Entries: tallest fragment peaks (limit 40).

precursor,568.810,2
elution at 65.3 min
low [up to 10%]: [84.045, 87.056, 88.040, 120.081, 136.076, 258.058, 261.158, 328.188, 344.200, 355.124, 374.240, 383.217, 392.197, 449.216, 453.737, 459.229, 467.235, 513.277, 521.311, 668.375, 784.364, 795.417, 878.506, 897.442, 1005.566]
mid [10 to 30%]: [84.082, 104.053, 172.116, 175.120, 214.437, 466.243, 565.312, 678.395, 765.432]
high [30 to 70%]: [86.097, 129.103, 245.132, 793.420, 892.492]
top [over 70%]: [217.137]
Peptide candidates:
* MLVDLVYQR, almost certain
Mods: none
Backbone bonds with an ion: 7 of 8
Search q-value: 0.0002
Protein: Eukaryotic translation initiation factor 3 subunit A (PF3D7_1212700, Q8I5S6)
Residues: 584-592
Neutral mass: 1135.605 Da
Marked peaks: 175.12 -> y1 +R, 466.24 -> y3 +YQ, 565.31 -> y4 +V, 678.40 -> y5 +L, 793.42 -> y6 +D, 892.49 -> y7 +V, 1005.57 -> y8 +L, 245.13 -> b2 +ML, 344.20 -> b3 +V, 459.23 -> b4 +D, 449.22 -> y3-NH3, 217.14 -> a2, 328.19 -> int LVD, 84.05 -> Imm-Q-NH3, 86.10 -> Imm-L/I, 88.04 -> Imm-D, 104.05 -> Imm-M, 136.08 -> Imm-Y
Probably mixed in: QENLSEKLPFFLNK (3+), giving 261.16 -> y2, 374.24 -> y3, 521.31 -> y4, 668.38 -> y5, 765.43 -> y6

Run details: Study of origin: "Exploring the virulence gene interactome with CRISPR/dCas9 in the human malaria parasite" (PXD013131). Material from Plasmodium falciparum 3D7 was analysed. Sample details: strain: 3D7. Proteins were proteolysed with trypsin. Tandem mass spectra were obtained on Q Exactive HF-X by means of HCD fragmentation.